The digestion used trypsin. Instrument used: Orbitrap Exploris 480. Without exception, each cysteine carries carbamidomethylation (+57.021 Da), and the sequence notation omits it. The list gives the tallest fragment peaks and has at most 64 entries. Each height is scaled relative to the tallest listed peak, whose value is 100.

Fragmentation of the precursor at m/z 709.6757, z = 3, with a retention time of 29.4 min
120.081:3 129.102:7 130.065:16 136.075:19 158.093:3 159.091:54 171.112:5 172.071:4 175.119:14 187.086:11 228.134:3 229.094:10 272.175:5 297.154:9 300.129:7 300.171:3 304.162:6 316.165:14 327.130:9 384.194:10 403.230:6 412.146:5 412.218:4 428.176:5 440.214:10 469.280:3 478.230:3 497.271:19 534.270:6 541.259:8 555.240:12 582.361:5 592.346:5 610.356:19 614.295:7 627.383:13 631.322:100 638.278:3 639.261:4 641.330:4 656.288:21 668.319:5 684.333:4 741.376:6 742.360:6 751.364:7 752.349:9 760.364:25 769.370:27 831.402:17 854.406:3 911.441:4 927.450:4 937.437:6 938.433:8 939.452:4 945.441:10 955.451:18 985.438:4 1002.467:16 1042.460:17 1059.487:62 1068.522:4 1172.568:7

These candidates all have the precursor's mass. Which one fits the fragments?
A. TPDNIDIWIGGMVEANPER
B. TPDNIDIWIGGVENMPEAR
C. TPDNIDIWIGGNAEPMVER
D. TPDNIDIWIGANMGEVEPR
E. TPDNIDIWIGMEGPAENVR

It's C: TPDNIDIWIGGNAEPMVER.

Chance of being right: 0.99
Matched peaks: 158.093 y1-NH3+, 159.091 Imm-W, 171.112 a2+, 172.071 internal GN, 175.119 y1+, 228.134 internal NI, 229.094 internal GGN, 272.175 internal IW-CO, 300.129 internal GGNA, 300.171 internal IW, 304.162 y2+, 316.165 y5++, 327.130 internal PDN, 403.230 y3+, 428.176 b4+, 440.214 internal PDNI, 534.270 y4+, 541.259 b5+, 555.240 internal PDNID, 614.295 y5-NH3+, 631.322 y5+, 638.278 b6-H2O+, 639.261 b6-NH3+, 656.288 b6+, 668.319 internal PDNIDI, 741.376 a7+, 742.360 y6-H2O+, 751.364 b7-H2O+, 752.349 b7-NH3+, 760.364 y6+, 769.370 b7+, 831.402 y7+, 927.450 a8+, 937.437 b8-H2O+, 945.441 y8+, 955.451 b8+, 985.438 y9-NH3+, 1002.467 y9+, 1042.460 y10-NH3+, 1059.487 y10+, 1172.568 y11+